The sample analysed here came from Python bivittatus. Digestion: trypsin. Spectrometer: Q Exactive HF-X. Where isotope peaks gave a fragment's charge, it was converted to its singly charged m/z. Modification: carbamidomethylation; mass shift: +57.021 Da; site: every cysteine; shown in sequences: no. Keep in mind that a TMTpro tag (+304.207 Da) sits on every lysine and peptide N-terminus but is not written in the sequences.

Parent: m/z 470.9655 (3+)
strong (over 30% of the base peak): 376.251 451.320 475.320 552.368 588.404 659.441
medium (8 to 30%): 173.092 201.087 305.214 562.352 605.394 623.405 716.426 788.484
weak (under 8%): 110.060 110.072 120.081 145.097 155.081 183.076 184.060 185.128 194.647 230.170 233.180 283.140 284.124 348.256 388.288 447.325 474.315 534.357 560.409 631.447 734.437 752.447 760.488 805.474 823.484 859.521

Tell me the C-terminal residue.
Lysine (K).

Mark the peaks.
451.32 → y1 +K
552.37 → y2 +T
623.41 → y3 +A
752.45 → y4 +E
823.48 → y5 +A
376.25 → b1 +A
475.32 → b2 +V
588.40 → b3 +I
659.44 → b4 +A
788.48 → b5 +E
859.52 → b6 +A
534.36 → y2-H2O
605.39 → y3-H2O
734.44 → y4-H2O
805.47 → y5-H2O
348.26 → a1
447.33 → a2
560.41 → a3
631.45 → a4
760.49 → a5
145.10 → int(AT-CO)
155.08 → int(AT-H2O)
173.09 → int(AT)
183.08 → int(AE-H2O)
185.13 → int(IA)
201.09 → int(AE)
305.21 → intact tag

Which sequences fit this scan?
AVIAEATK
Posterior probability: 99%

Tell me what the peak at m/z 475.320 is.
That peak, m/z 475.320, is b2: the first 2 residues (AV), charge 1+.

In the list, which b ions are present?
b1, b2, b3, b4, b5 and b6.